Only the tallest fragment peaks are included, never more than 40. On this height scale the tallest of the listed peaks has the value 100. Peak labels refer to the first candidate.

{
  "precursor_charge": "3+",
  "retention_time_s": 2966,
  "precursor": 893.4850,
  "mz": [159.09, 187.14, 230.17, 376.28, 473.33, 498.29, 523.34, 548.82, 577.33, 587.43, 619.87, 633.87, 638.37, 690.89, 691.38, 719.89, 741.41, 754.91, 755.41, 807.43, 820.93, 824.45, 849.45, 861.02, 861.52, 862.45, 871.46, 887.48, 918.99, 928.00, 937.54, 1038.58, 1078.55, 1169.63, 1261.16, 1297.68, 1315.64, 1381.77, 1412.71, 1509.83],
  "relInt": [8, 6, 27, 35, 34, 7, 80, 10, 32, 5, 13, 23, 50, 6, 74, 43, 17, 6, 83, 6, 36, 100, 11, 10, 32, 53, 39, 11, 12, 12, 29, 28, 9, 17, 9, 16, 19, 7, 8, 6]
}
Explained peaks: {"y1 +K[TMT6plex]": 376.28, "y2 +F": 523.34, "y3 +D": 638.37, "y4 +W": 824.45, "y5 +I": 937.54, "y6 +T": 1038.58, "y7 +M": 1169.63, "y9 +GA": 1297.68, "y10 +D": 1412.71, "b1 +[TMT6plex]-K[TMT6plex]": 587.43, "b4^2+ +FC[Carbamidomethyl]T": 498.29, "b5^2+ +T": 548.82, "b6^2+ +G": 577.33, "b7^2+ +I": 633.87, "b8 +D": 1381.77, "b8^2+": 691.38, "b9^2+ +G": 719.89, "b10 +A": 1509.83, "b10^2+": 755.41, "b11^2+ +M": 820.93, "b12^2+ +T": 871.46, "b13^2+ +I": 928.00, "b15^2+ +WD": 1078.55, "y4-NH3": 807.43, "b12-H2O^2+": 862.45, "b13-H2O^2+": 918.99, "precursor-H2O^3+": 887.48, "immonium W": 159.09, "intact tag": 230.17}
Interpretation: [TMT6plex]-K[TMT6plex]FC[Carbamidomethyl]TTGIDGAMTIWDFK[TMT6plex]
Estimated confidence: confident
PTMs: a TMT 6/10/11-plex tag on the N-terminus, a TMT 6/10/11-plex tag on K1, carbamidomethylation on C3 and a TMT 6/10/11-plex tag on K17
Molecular formula: C114[13C]12H195N24[15N]3O32S2
Theoretical neutral mass: 2677.4217 Da
Precursor error: +4.3 ppm
Matched intensity: 84%
Bond coverage: 14 of 16
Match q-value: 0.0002
Neutral mass: 2677.433 Da

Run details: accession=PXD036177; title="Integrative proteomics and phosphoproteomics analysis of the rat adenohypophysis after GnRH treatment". Origin (species): Rattus norvegicus. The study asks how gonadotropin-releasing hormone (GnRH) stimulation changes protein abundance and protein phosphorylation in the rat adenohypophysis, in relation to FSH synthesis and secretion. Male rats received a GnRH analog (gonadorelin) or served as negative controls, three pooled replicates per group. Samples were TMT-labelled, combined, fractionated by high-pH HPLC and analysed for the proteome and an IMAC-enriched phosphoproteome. Recorded for this sample: material: adenohypophysis; multiplexed conditions: negative control and GnRH (gonadorelin) treated. Enzymatic digestion was performed using trypsin. Spectra from Q Exactive HF, fragmentation method HCD.